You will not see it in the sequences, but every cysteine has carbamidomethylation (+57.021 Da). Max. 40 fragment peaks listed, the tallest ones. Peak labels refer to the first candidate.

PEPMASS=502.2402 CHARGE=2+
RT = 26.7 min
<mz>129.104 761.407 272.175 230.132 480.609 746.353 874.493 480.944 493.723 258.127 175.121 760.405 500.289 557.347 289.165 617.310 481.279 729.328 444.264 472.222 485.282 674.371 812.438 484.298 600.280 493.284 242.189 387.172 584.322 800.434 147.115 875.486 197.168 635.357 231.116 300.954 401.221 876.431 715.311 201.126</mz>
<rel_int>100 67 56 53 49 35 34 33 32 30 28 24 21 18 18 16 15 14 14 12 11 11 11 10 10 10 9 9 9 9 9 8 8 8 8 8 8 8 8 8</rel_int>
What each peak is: none
Likeliest peptide: no confident match

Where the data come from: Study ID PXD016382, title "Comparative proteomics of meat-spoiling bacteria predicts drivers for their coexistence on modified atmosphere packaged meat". Recorded for this sample: material: bacterial cells; medium: meat simulation medium; time: exponential growth phase. Peptides were generated by digestion with trypsin. Precursors were fragmented using HCD; instrument: Q Exactive HF-X.